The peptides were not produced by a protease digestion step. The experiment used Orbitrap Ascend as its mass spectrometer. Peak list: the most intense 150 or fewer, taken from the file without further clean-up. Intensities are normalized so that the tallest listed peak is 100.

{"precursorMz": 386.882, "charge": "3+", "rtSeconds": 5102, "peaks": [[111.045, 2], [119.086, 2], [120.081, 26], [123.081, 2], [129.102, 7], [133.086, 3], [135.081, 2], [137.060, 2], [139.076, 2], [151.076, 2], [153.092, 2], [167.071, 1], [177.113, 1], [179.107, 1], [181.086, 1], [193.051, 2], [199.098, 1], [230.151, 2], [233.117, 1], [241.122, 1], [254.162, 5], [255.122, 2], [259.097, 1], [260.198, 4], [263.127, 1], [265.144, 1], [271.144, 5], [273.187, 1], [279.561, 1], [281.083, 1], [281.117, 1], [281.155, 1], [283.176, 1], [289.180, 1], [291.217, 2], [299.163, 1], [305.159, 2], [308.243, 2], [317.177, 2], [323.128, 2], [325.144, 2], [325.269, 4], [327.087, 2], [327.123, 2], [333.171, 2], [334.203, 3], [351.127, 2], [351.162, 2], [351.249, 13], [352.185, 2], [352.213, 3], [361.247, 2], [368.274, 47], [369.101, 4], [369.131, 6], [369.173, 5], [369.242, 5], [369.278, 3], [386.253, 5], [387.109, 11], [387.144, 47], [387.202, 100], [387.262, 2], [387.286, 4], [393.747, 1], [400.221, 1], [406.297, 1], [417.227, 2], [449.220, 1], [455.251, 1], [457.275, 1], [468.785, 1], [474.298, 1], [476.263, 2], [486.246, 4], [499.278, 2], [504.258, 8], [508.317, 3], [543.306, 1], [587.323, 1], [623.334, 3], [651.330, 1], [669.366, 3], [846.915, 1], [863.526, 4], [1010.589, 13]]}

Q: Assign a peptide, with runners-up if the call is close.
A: RPYSFFTKL
Match probability: 0.99

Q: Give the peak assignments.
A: 120.081 imm F | 504.258 b4 | 254.162 b2 | 260.198 y2 | 486.246 b4-H2O | 508.317 y4 | 623.334 a5 | 417.227 b3 | 361.247 y3 | 476.263 a4 | 651.330 b5